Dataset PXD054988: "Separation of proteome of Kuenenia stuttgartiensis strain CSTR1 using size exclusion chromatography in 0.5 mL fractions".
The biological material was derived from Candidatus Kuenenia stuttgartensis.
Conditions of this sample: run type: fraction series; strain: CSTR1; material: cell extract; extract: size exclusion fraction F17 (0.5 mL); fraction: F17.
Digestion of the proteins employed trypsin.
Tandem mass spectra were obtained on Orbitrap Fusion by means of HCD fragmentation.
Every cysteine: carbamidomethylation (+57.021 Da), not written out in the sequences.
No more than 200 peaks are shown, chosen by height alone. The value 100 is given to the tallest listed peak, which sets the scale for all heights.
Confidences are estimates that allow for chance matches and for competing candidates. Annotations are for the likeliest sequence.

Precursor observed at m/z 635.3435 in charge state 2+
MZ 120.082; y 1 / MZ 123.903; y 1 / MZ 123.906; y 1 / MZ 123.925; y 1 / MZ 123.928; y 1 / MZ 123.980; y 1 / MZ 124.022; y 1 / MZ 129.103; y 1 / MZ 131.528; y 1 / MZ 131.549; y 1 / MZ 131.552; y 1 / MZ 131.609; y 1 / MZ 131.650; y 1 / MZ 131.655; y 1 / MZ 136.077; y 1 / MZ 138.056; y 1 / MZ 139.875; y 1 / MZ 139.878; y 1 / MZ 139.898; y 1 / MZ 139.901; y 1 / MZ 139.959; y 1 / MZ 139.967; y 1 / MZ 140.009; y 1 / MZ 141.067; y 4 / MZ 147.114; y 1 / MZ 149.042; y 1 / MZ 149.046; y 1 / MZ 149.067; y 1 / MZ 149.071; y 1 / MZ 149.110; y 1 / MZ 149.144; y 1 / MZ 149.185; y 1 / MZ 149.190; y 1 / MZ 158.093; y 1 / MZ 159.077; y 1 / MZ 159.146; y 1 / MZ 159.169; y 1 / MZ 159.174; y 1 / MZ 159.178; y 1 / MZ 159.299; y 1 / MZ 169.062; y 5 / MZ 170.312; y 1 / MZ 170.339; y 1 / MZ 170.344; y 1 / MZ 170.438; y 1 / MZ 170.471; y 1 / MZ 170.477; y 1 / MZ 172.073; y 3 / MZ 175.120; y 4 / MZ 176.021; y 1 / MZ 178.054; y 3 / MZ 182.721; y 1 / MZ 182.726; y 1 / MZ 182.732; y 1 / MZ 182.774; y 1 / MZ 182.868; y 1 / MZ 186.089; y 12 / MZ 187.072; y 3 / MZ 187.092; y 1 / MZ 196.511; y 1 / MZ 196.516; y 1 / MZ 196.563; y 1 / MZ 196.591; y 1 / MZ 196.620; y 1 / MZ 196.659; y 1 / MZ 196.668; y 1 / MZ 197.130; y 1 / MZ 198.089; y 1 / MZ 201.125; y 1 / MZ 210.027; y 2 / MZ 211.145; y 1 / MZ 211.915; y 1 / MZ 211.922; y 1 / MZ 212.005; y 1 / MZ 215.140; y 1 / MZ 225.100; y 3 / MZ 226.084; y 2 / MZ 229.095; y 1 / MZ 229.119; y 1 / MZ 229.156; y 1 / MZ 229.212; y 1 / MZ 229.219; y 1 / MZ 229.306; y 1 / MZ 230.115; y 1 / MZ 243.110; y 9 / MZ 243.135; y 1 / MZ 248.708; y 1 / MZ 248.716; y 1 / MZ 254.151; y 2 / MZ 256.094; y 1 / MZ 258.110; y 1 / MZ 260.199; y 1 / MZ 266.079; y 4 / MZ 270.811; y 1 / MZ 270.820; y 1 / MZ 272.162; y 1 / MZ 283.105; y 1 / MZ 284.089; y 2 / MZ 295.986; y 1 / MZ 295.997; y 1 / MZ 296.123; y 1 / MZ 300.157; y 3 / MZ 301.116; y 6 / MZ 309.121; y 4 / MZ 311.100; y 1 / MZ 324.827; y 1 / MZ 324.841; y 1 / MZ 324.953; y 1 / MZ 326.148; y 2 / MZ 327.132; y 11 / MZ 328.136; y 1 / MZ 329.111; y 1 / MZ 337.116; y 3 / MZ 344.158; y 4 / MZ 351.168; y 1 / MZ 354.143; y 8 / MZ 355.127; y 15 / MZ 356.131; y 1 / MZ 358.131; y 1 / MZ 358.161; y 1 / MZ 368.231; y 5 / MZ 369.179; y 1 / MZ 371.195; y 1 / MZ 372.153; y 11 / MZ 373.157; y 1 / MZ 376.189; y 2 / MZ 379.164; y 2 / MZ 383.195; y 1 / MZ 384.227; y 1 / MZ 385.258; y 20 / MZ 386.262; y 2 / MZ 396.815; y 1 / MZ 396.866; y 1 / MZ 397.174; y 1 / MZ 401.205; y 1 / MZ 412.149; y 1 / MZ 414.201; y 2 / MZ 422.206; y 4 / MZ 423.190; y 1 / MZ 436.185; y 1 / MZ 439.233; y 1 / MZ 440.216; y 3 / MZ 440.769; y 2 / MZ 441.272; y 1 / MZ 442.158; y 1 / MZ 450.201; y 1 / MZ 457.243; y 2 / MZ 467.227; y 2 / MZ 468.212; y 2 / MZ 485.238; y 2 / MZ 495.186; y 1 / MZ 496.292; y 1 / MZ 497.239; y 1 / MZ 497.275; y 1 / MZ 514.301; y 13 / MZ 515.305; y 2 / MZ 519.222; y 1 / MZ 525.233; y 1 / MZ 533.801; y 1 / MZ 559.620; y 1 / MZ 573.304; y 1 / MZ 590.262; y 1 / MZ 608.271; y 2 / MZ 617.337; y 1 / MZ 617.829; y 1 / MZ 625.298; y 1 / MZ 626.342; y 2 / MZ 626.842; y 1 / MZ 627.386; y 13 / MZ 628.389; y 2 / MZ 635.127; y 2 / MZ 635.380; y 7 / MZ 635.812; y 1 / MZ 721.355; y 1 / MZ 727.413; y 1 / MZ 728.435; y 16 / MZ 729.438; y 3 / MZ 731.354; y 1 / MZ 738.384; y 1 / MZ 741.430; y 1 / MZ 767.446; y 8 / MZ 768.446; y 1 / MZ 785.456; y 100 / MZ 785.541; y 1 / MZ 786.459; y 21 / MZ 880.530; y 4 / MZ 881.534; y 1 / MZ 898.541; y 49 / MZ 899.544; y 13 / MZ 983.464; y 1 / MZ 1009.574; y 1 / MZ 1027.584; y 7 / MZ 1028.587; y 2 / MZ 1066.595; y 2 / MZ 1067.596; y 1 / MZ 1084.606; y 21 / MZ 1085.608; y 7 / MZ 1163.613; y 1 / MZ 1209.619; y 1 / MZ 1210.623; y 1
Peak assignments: int(GT-H2O) at 141.067, a2 at 158.093, int(GT) at 159.077, b2-NH3 at 169.062, int(NG) at 172.073, y1 at 175.120, b2 at 186.089, int(GE) at 187.072, b2+i at 187.092, int(TI-H2O) at 197.130, int(PI) at 211.145, int(TI) at 215.140, b3-H2O at 225.100, b3-NH3 at 226.084, b3 at 243.110, int(EI) at 243.135, int(IGT-H2O) at 254.151, int(IGT) at 272.162, int(NGE-H2O) at 283.105, int(GEI) at 300.157, int(NGE) at 301.116, a4 at 344.158, b4-H2O at 354.143, b4-NH3 at 355.127, b4-NH3+i at 356.131, y3-NH3 at 368.231, b4 at 372.153, b4+i at 373.157, y7-H2O^2 at 384.227, y3 at 385.258, y3+i at 386.262, int(EIGT) at 401.205, int(NGEI) at 414.201, y8-H2O^2 at 440.769, y8-H2O^2+i at 441.272, a5 at 457.243, b5-H2O at 467.227, b5-NH3 at 468.212, b5 at 485.238, y4-H2O at 496.292, y4-NH3 at 497.275, y4 at 514.301, y4+i at 515.305, b6-NH3 at 525.233, y10-H2O^2 at 533.801, b7-H2O at 625.298, precursor-H2O^2 at 626.342, precursor-H2O^2+i at 626.842, y5 at 627.386, y5+i at 628.389, y6 at 728.435, y6+i at 729.438, b8-H2O at 738.384, y7-H2O at 767.446, y7-H2O+i at 768.446, y7 at 785.456, y7+i at 786.459, y8-H2O at 880.530, y8-H2O+i at 881.534, y8 at 898.541, y8+i at 899.544, y9-H2O at 1009.574, y9 at 1027.584, y9+i at 1028.587, y10-H2O at 1066.595, y10-H2O+i at 1067.596, y10 at 1084.606, y10+i at 1085.608
Peptide matches:
1) ANGEIGTIEPIR - confident
Modifications: none; Formula: C54H92N16O19; Calculated mass: 1268.6725 Da; Precursor error: -0.0 ppm; Explained intensity: 77%; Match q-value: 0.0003; Peptide ends: one end was not made by the enzyme; Order not fixed by the main ion series: A1-N2, P10-I11